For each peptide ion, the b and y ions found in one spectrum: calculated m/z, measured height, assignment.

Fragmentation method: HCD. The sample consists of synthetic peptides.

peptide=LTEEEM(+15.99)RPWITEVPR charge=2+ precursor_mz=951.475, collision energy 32
175.119 23 y1
215.139 11 b2
272.172 45 y2
371.240 62 y3
473.224 5 b4
500.283 7 y4
577.327 16 y9(2+)
601.330 17 y5
650.845 29 y10(2+)
701.837 3 b11(2+)
714.414 7 y6
715.366 10 y11(2+)
766.359 4 b12(2+)
779.888 14 y12(2+)
844.409 3 y13(2+)
900.494 3 y7
905.403 11 b7
997.547 100 y8
1301.620 3 b10
1531.710 19 b12
1727.831 3 b14

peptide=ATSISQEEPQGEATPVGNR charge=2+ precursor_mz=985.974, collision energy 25
173.092 1 b2
175.119 4 y1
260.124 3 b3
289.162 3 y2
346.183 22 y3
373.208 6 b4
445.252 2 y4
460.240 3 b5
542.305 85 y5
563.286 4 y11(2+)
588.299 5 b6
627.807 1 y12(2+)
643.352 20 y6
714.389 17 y7
717.341 10 b7
756.358 3 y14(2+)
799.874 10 y15(2+)
843.432 5 y8
846.384 22 b8
856.416 4 y16(2+)
899.932 3 y17(2+)
900.453 20 y9
943.437 1 b9
1028.512 4 y10
1071.495 4 b10
1125.565 100 y11
1128.517 2 b11
1254.607 27 y12
1257.559 5 b12
1328.596 5 b13
1383.650 16 y13
1429.644 12 b14
1511.708 8 y14
1598.740 15 y15
1625.765 2 b16

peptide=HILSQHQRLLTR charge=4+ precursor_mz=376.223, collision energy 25
175.119 18 y1
251.150 22 b2
276.167 7 y2
308.523 31 y7(3+)
329.722 7 y5(2+)
334.186 6 b8(3+)
351.209 8 y8(3+)
358.696 5 b6(2+)
364.234 12 b3
380.220 5 y9(3+)
389.251 7 y3
393.751 63 y6(2+)
409.575 2 b10(3+)
417.914 20 y10(3+)
443.258 2 b11(3+)
451.266 7 b4
455.609 15 y11(3+)
462.280 100 y7(2+)
502.335 6 y4
526.310 34 y8(2+)
557.317 2 b9(2+)
569.826 43 y9(2+)
579.325 8 b5
626.368 17 y10(2+)

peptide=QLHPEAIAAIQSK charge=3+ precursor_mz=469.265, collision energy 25
147.113 2 y1
234.145 10 y2
238.147 4 y4(2+)
242.150 6 b2
273.666 5 y5(2+)
303.156 4 b5(2+)
309.184 11 y6(2+)
338.674 14 b6(2+)
362.203 17 y3
365.727 3 y7(2+)
379.209 14 b3
395.216 5 b7(2+)
401.245 1 y8(2+)
430.735 5 b8(2+)
466.253 1 b9(2+)
475.287 38 y4
514.293 14 y10(2+)
522.795 1 b10(2+)
546.325 64 y5
582.822 3 y11(2+)
605.304 4 b5
617.362 100 y6
630.341 1 b12(2+)
639.364 1 y12(2+)
676.341 56 b6
730.446 7 y7
789.425 20 b7
801.483 7 y8
860.462 6 b8
930.525 1 y9
931.500 3 b9
1027.578 4 y10
1044.584 1 b10

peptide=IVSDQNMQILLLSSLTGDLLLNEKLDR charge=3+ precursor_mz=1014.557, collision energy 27
175.119 28 y1
213.160 47 b2
300.192 9 b3
403.230 5 y3
415.219 5 b4
543.277 6 b5
643.359 10 y11(2+)
657.320 8 b6
660.367 6 y5
693.883 10 y12(2+)
774.410 13 y6
788.361 12 b7
793.941 23 y14(2+)
837.457 37 y15(2+)
887.495 16 y7
893.999 33 y16(2+)
916.419 6 b8
950.541 42 y17(2+)
1000.579 6 y8
1007.083 59 y18(2+)
1029.503 13 b9
1063.625 29 y19(2+)
1113.663 10 y9
1127.654 45 y20(2+)
1142.587 17 b10
1193.175 33 y21(2+)
1250.196 23 y22(2+)
1255.672 10 b11
1285.711 17 y11
1314.225 12 y23(2+)
1368.755 7 b12
1371.739 17 y24(2+)
1386.759 30 y12
1415.255 100 y25(2+)
1586.875 16 y14
1673.907 19 y15
1786.991 6 y16

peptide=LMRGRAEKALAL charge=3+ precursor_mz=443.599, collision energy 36
132.102 96 y1
203.139 32 y2
407.721 27 b7(2+)
471.769 64 b8(2+)
507.287 100 b9(2+)
563.829 53 b10(2+)
599.348 25 b11(2+)
608.353 20 y11(2+)

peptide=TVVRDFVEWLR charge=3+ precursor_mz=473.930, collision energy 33
175.119 18 y1
201.123 10 b2
237.645 1 y3(2+)
286.164 1 b5(2+)
288.203 7 y2
351.700 1 y5(2+)
359.698 1 b6(2+)
456.293 1 b4
474.282 25 y3
560.799 4 y8(2+)
571.320 8 b5
603.325 34 y4
610.333 100 y9(2+)
659.867 16 y10(2+)
702.393 4 y5
718.388 18 b6
817.457 4 b7
849.462 2 y6
946.499 2 b8
964.489 3 y7

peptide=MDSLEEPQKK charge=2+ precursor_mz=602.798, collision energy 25
147.113 12 y1
247.075 32 b2
275.208 7 y2
334.107 25 b3
379.706 1 y6(2+)
403.266 1 y3
436.248 4 y7(2+)
447.191 5 b4
479.764 100 y8(2+)
500.319 39 y4
537.277 34 y9(2+)
576.233 7 b5
629.362 26 y5
705.276 7 b6
758.404 40 y6
802.329 1 b7
871.488 12 y7
930.387 2 b8
958.520 27 y8
1058.482 2 b9
1073.547 17 y9

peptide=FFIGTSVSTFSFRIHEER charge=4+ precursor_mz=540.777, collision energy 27
175.119 6 y1
295.144 39 b2
304.162 7 y2
407.544 2 y9(3+)
408.228 5 b3
441.226 2 y10(3+)
465.250 2 b4
470.237 7 y11(3+)
493.762 6 y7(2+)
503.260 5 y12(3+)
532.271 9 y13(3+)
537.278 24 y8(2+)
565.953 6 y14(3+)
566.297 9 b5
584.960 7 y15(3+)
610.812 31 y9(2+)
622.655 8 y16(3+)
653.329 6 b6
661.336 32 y10(2+)
683.347 2 y5
704.852 100 y11(2+)
754.386 27 y12(2+)
797.902 31 y13(2+)
848.426 12 y14(2+)
876.937 46 y15(2+)